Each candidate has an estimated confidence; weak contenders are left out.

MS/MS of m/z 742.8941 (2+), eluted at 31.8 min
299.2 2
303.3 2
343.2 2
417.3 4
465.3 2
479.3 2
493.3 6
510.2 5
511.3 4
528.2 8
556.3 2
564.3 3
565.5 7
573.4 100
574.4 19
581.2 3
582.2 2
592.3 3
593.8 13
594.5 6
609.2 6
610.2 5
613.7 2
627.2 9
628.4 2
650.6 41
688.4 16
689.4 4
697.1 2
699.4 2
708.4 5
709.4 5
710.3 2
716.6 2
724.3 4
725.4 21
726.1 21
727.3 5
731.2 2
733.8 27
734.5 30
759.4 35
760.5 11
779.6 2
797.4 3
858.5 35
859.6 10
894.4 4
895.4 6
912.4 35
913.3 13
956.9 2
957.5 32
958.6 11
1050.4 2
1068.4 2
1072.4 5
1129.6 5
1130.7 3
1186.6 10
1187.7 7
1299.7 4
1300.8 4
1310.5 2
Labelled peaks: 573.4 -> y5, 650.6 -> y13^2, 759.4 -> y7, 912.4 -> b10, 858.5 -> y8, 957.5 -> y9, 733.8 -> prec-H2O^2, 574.4 -> y5 isotope, 688.4 -> y6, 913.3 -> b10 isotope, 593.8 -> y12^2, 958.6 -> y9 isotope, 760.5 -> y7 isotope, 1186.6 -> y12, 859.6 -> y8 isotope, 627.2 -> b7, 528.2 -> b6, 565.5 -> y11^2, 1187.7 -> y12 isotope, 609.2 -> b7-H2O, 895.4 -> b10-NH3, 708.4 -> b8-H2O, 510.2 -> b6-H2O, 1129.6 -> y11, 417.3 -> y3, 1299.7 -> y13, 689.4 -> y6 isotope, 1300.8 -> y13 isotope, 894.4 -> b10-H2O, 797.4 -> b9, 1130.7 -> y11 isotope, 479.3 -> y9^2, 299.2 -> b3, 556.3 -> y5-NH3
Assignment: GQLGGDVVADGVNKR, 0.99
Elemental formula: C61H105N21O22; Monoisotopic mass: 1483.7743 Da; Precursor error: -0.4 ppm; Cleavages seen: 9 of 14; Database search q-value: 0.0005; Protein match: Glucose-6-phosphate isomerase (pgi, A0A1M5WR47); Residues: 103-117; Species: Butyrivibrio fibrisolvens; Observed mass: 1483.774 Da; Residues whose order the peaks leave open: G1-Q2, G5-D6, G11-V12, N13-R15

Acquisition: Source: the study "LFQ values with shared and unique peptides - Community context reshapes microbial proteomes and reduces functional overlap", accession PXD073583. Experimental condition: medium: YCFA medium. For digestion, trypsin was used. Fragmentation by CID. The fragment scans are low resolution (about ±0.5 m/z).